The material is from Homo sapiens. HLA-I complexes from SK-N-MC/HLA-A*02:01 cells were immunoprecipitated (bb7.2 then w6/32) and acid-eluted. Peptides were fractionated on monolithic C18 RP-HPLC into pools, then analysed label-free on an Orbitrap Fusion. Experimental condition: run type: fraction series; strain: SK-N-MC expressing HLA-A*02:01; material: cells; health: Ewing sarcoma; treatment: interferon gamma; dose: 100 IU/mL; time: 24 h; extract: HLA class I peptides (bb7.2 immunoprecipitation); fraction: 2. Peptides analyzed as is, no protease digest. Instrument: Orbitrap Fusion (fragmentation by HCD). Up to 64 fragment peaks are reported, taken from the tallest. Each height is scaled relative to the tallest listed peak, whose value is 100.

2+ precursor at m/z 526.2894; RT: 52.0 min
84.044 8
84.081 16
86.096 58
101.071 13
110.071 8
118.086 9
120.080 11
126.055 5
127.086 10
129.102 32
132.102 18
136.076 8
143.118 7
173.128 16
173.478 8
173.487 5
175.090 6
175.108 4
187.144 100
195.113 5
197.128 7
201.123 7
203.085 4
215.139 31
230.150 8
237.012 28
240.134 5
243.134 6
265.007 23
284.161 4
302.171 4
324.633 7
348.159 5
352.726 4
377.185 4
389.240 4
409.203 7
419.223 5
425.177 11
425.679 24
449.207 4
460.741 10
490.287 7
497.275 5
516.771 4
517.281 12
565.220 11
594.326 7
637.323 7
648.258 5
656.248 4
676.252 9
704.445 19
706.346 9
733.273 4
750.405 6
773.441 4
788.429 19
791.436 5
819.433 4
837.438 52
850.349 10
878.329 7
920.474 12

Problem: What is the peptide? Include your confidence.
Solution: TLSLM(ox)TKEI
Confidence: confident

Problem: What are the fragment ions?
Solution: imm E-H2O (84.044), imm K-NH3 (84.081), imm L/I (86.096), y1 (132.102), int LS-CO (173.128), a2 (187.144), b2-H2O (197.128), int LS (201.123), b2 (215.139), int TK (230.150), y2-H2O (243.134), b3-H2O (284.161), b3 (302.171), int SLM(ox) (348.159), int M(ox)TK (377.185), y3 (389.240), y7^2 (419.223), int SLM(ox)T (449.207), b8^2 (460.741), y4 (490.287), prec-H2O^2 (517.281), y5 (637.323), y6 (750.405), y7-CH4SO (773.441), b7 (791.436), y7-H2O (819.433), y7 (837.438), b8 (920.474)

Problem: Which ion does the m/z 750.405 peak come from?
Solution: The ion y6 gives the peak at m/z 750.405; it corresponds to the last 6 residues (LMTKEI), charge 1+.